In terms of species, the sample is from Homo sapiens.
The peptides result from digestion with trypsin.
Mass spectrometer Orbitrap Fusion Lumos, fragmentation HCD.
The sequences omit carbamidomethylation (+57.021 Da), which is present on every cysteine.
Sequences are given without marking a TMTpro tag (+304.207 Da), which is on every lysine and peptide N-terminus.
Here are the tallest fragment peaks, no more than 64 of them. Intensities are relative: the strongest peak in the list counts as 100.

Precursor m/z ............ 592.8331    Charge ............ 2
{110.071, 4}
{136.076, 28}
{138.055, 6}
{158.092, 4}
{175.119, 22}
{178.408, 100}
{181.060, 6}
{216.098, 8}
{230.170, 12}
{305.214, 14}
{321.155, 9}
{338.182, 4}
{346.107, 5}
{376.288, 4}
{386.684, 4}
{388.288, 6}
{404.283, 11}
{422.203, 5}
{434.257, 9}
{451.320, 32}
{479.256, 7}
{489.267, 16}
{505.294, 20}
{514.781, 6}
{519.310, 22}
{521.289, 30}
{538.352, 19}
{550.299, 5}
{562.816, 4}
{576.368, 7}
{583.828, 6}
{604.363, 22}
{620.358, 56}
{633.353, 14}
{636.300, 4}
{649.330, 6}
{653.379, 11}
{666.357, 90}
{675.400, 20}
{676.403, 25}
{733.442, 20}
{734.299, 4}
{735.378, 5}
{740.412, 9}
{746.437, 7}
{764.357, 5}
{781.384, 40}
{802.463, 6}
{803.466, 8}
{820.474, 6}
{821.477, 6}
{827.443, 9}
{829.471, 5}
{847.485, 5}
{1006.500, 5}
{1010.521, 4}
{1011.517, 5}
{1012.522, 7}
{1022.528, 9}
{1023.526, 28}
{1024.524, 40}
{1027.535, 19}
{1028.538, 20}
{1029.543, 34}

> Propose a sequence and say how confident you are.
VDNLTYR (99%)

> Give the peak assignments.
175.119 -> y1+, 338.182 -> y2+, 666.357 -> y5+, 781.384 -> y6+, 404.283 -> b1+, 519.310 -> b2+, 633.353 -> b3+, 746.437 -> b4+, 847.485 -> b5+, 158.092 -> y1-NH3+, 321.155 -> y2-NH3+, 422.203 -> y3-NH3+, 649.330 -> y5-NH3+, 764.357 -> y6-NH3+, 829.471 -> b5-H2O+, 376.288 -> a1+, 583.828 -> precursor-H2O++, 136.076 -> immonium Y, 305.214 -> tag ion